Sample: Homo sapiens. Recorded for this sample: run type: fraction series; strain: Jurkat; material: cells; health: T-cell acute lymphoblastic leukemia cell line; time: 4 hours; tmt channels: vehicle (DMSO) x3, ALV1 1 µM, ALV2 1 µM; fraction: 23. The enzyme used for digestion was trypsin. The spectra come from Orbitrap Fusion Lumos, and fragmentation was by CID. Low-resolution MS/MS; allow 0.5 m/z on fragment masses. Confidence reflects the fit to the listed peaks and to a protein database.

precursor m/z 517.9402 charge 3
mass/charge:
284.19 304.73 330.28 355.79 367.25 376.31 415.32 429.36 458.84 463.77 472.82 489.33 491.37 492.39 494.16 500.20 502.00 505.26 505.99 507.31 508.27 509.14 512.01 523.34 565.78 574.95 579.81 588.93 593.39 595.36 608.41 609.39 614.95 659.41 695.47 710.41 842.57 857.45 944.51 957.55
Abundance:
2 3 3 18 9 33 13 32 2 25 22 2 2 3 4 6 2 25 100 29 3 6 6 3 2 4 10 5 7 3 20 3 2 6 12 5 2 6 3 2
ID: [+229.1629]-HPMDFSTMK[+229.1629]
How sure: confident, 99%
Modifications: a TMT 6/10/11-plex tag on the N-terminus and a TMT 6/10/11-plex tag on K9 | Elemental formula: C63[13C]8H112N14[15N]2O18S2 | Monoisotopic mass: 1550.7991 Da | Precursor error: -0.2 ppm | Intensity explained: 58% | Bonds covered: 7 of 8 | Source protein: Bromodomain-containing protein 7 (BRD7, Q9NPI1) | Residues: 174-182 | Taxon: Homo sapiens | Neutral mass: 1550.799 Da
Explained peaks: 304.73 y3(2+); 355.79 b4(2+); 367.25 b1; 376.31 y1; 429.36 b5(2+); 463.77 b6-H2O(2+); 472.82 b6(2+); 489.33 y2-H2O; 507.31 y2; 508.27 y2+i; 523.34 b7(2+); 579.81 b8-H2O(2+); 588.93 b8(2+); 593.39 y8(2+); 595.36 b3; 608.41 y3; 609.39 y3+i; 695.47 y4; 710.41 b4; 842.57 y5; 857.45 b5; 944.51 b6; 957.55 y6